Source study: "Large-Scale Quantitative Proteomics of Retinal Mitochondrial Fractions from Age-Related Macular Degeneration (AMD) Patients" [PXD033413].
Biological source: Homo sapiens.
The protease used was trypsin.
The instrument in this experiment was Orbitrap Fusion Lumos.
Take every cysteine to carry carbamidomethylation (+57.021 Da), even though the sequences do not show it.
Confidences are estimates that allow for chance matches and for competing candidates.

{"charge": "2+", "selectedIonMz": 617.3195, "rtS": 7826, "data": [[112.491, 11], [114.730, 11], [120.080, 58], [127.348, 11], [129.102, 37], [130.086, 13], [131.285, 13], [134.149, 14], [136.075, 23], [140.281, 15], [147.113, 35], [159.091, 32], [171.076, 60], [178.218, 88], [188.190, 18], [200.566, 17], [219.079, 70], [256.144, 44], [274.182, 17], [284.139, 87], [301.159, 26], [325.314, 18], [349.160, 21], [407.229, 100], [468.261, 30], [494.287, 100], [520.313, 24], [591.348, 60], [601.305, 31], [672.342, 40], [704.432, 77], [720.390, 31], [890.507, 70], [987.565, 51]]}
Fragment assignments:
* 147.113 = y1
* 407.229 = y3
* 520.313 = y4
* 591.348 = y5
* 704.432 = y6
* 890.507 = y7
* 987.565 = y8
* 494.287 = y8^2
* 129.102 = y1-H2O
* 130.086 = y1-NH3
* 219.079 = a2
* 256.144 = int. PW-CO
* 284.139 = int. PW
* 468.261 = int. PWLA
* 136.075 = imm Y
* 159.091 = imm W
Top candidate: DMPWLALPYK
Reliability: 0.99
Mods: none; Molecular formula: C60H88N12O14S; Monoisotopic mass: 1232.6264 Da; Matched intensity: 63%; Backbone bonds with an ion: 7 of 9; Protein match: Nucleoredoxin (NXN, Q6DKJ4); Residues: 106-115; Organism: Homo sapiens; Residues the ladder does not order: D1-M2, P8-Y9